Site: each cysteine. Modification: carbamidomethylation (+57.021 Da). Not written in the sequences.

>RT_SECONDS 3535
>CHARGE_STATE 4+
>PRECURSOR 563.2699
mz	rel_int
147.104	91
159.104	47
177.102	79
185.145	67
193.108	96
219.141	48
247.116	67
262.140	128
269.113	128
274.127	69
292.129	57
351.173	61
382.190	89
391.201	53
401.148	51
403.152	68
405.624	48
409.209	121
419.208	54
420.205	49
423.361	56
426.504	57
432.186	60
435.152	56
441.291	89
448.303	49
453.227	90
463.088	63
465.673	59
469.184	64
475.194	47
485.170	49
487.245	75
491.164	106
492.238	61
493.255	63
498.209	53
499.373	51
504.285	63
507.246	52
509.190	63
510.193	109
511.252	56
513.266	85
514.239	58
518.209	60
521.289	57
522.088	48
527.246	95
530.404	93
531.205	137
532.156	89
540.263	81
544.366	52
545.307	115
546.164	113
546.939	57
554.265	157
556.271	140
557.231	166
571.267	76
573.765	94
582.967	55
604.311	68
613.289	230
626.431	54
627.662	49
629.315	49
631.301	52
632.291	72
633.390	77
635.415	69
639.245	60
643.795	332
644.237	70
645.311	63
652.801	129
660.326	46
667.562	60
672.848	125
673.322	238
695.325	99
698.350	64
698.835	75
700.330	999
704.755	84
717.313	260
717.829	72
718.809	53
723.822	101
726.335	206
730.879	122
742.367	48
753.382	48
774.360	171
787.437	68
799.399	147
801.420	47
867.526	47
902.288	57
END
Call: HMLAGYTKEDGTFVSGFFDK
ID confidence: 99%
Competing matches: -
PTMs: none
Theoretical neutral mass: 2249.0463 Da
Intensity explained: 31%
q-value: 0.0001
Source protein: Acetyl-CoA carboxylase ACC1 (ACC1, S8FE00)
Protein positions: 2232-2251
Protein's organism: Toxoplasma gondii
Order taken from the database: H1-L3, G5-T7, K8-D10, G11-T12, S15-G16, D19-K20
Ions assigned:
  262.140 y2
  292.129 internal AGY
  382.190 b3
  391.201 y3-H2O
  409.209 y3
  453.227 b4
  492.238 b5-H2O
  507.246 b9-H2O++
  556.271 y4
  573.765 b10++
  643.795 b12-H2O++
  652.801 b12++
  700.330 y6
  726.335 b13++
  774.360 b7
  799.399 y7

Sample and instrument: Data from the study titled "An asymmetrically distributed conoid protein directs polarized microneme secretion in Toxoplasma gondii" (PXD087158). The material is from Toxoplasma gondii ME49. Proximity-labelling proteomics in Toxoplasma gondii to map protein neighbourhoods of the inner conoid. CF5-TurboID samples were compared with cytosolic TurboID controls, and N- and C-terminal ICAT TurboID fusions were compared with matching controls, with two to three biological replicates each. Sample details: extract: streptavidin enrichment of biotinylated proteins, in-gel tryptic digest. Protease: trypsin.